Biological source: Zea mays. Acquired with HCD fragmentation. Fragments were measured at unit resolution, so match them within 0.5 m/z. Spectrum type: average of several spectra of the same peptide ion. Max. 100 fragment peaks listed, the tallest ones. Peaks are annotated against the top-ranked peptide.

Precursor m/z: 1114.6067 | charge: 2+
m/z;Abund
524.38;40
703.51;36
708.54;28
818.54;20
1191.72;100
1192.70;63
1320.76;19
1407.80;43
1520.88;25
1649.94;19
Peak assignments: {"y7": 703.51, "y8 +D": 818.54, "y11 +PYI": 1191.72, "y12 +E": 1320.76, "y13 +S": 1407.80, "y14 +L": 1520.88, "y15 +E": 1649.94, "b7": 708.54, "y11 isotope": 1192.70}
ID: LAPLAIELSEPYIDGDLTVAK - 90%
Formula: C102H166N22O33
Calculated monoisotopic mass: 2227.1988 Da
Share of listed intensity explained: 90%
Cleavages seen: 7 of 20